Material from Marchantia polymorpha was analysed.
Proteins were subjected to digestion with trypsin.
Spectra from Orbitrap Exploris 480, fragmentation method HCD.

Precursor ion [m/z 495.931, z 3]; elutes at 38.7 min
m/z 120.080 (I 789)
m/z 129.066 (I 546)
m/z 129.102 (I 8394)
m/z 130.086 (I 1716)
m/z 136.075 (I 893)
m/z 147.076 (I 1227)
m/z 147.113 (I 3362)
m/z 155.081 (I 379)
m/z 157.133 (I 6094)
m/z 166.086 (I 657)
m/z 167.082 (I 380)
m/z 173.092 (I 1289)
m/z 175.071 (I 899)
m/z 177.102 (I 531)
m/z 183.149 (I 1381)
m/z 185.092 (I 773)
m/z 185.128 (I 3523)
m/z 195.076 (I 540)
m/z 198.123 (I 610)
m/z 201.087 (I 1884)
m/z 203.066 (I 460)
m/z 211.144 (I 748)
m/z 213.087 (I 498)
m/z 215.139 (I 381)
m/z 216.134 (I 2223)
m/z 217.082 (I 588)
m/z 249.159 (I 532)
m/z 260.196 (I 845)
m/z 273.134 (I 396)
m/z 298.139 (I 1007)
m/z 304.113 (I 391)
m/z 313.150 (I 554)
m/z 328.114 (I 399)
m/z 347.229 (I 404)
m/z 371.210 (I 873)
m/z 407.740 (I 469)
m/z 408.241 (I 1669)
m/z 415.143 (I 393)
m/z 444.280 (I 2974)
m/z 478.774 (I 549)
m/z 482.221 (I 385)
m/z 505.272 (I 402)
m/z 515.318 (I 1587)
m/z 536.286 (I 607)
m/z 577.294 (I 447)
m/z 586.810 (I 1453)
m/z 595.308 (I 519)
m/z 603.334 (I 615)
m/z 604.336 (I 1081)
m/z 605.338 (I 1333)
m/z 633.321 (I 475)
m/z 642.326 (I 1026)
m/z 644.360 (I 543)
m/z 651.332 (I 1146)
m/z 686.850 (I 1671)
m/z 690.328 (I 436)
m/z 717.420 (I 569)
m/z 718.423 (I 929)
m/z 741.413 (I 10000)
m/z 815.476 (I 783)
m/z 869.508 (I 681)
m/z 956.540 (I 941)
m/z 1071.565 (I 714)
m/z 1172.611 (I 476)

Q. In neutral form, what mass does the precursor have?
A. With 1.00728 as the proton mass, (m/z − 1.00728) × 3 = 1484.771 Da.

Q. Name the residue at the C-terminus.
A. Lysine, written K.

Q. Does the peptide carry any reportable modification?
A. Nope.

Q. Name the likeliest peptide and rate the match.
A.
1. LAETDSKPEAPSIK (0.99)

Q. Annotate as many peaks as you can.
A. 147.113 = y1, 260.196 = y2, 347.229 = y3, 444.280 = y4, 515.318 = y5, 644.360 = y6, 741.413 = y7, 371.210 = y7^2, 869.508 = y8, 956.540 = y9, 478.774 = y9^2, 1071.565 = y10, 536.286 = y10^2, 1172.611 = y11, 586.810 = y11^2, 651.332 = y12^2, 686.850 = y13^2, 185.128 = b2, 129.102 = y1-18, 130.086 = y1-17, 249.159 = y5-18^2, 642.326 = y12-18^2, 157.133 = a2, 167.082 = internal PS-18, 173.092 = internal AE-28, 175.071 = internal DS-28, 185.092 = internal PS, 198.123 = internal SK-18, 201.087 = internal AE, 203.066 = internal DS, 216.134 = internal SK, 217.082 = internal TD, 298.139 = internal PEA, 304.113 = internal TDS, 482.221 = internal PEAPS, 595.308 = internal PEAPSI

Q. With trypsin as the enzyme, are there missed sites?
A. No.